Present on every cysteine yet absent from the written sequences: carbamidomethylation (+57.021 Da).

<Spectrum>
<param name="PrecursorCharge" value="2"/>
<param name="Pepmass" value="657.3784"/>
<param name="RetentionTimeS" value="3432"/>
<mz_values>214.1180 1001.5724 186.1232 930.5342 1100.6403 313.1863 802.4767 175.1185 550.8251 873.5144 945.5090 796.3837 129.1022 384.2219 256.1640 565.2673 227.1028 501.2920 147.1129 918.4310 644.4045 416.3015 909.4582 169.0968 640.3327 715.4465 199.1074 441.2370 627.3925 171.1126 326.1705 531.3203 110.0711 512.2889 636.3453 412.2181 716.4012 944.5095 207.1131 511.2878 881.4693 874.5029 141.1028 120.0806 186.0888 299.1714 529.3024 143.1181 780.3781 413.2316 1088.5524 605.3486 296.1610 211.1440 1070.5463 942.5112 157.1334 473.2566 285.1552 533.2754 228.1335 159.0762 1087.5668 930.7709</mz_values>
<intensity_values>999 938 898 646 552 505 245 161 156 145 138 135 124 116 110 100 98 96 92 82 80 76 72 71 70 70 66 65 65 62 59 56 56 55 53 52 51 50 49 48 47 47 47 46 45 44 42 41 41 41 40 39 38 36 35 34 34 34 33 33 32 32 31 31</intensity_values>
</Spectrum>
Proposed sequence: NVVAGASAIDLKR
ID confidence: secure, 99%
Not ruled out: none in contention
Chemical formula: C56H100N18O18
Theoretical neutral mass: 1312.7463 Da
Error: -3.1 ppm
Bonds covered: 10 of 12
Precursor neutral mass: 1312.742 Da
Order not fixed by the main ion series: N1-V2, L11-K12
What each peak is: 175.1185 = y1; 416.3015 = y3; 531.3203 = y4; 644.4045 = y5; 715.4465 = y6; 802.4767 = y7; 873.5144 = y8; 930.5342 = y9; 1001.5724 = y10; 501.2920 = y10++; 1100.6403 = y11; 550.8251 = y11++; 214.1180 = b2; 313.1863 = b3; 384.2219 = b4; 512.2889 = b6; 296.1610 = b3-NH3; 186.1232 = a2; 143.1181 = VA-CO internal; 159.0762 = AS internal; 171.1126 = VA internal; 228.1335 = VAG internal; 299.1714 = VAGA internal

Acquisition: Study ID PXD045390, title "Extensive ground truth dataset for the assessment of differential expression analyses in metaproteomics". Protease for the digest: trypsin. These are HCD spectra acquired on Orbitrap Exploris 480.